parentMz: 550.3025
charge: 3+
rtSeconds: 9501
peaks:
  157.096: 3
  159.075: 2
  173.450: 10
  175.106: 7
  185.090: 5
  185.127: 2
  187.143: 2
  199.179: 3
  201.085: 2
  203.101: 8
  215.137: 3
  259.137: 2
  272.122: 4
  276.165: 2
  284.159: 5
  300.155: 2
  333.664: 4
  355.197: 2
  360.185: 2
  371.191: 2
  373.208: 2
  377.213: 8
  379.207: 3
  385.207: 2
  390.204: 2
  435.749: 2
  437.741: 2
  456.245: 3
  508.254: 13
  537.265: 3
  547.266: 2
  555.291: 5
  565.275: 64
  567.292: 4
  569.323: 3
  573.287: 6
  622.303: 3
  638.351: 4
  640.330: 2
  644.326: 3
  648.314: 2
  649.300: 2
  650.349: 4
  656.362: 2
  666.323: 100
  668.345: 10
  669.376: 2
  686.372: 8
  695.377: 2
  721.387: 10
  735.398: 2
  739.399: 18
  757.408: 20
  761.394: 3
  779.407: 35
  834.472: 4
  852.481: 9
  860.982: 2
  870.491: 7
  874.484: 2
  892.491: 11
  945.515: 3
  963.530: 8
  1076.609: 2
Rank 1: TTVAEALALITGMTTR
ID confidence: 0.99
Modified residues: none | Elemental formula: C70H125N19O24S | Precursor error: -0.5 ppm | Bond coverage: 11 of 15 | Protein match: Elongation factor G (ABID13_001107, A0A3E2VL23) | Residues: 23-38 | Species: Enterocloster citroniae | Observed mass: 1647.886 Da | Order not fixed by the main ion series: V3-A4, E5-A6, T15-R16
Interpreted peaks: 276.165 [y2] | 377.213 [y3] | 508.254 [y4] | 565.275 [y5] | 666.323 [y6] | 333.664 [y6 2+] | 779.407 [y7] | 390.204 [y7 2+] | 892.491 [y8] | 963.530 [y9] | 1076.609 [y10] | 203.101 [b2] | 373.208 [b4] | 573.287 [b6] | 686.372 [b7] | 757.408 [b8] | 870.491 [b9] | 259.137 [y2-NH3] | 360.185 [y3-NH3] | 547.266 [y5-H2O] | 648.314 [y6-H2O] | 649.300 [y6-NH3] | 761.394 [y7-H2O] | 874.484 [y8-H2O] | 437.741 [y8-H2O 2+] | 945.515 [y9-H2O] | 185.090 [b2-H2O] | 284.159 [b3-H2O] | 355.197 [b4-H2O] | 739.399 [b8-H2O] | 852.481 [b9-H2O] | 175.106 [a2] | 159.075 [internal-TG] | 185.127 [internal-AL] | 187.143 [internal-IT-CO] | 201.085 [internal-AE] | 215.137 [internal-IT] | 272.122 [internal-AEA] | 300.155 [internal-VAE] | 371.191 [internal-VAEA] | 385.207 [internal-AEAL]

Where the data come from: Experimental condition: material: cell lysate; treatment: vehicle (DMSO); time: 4 h. The digest was prepared with trypsin. For these measurements the instrument was Orbitrap Fusion.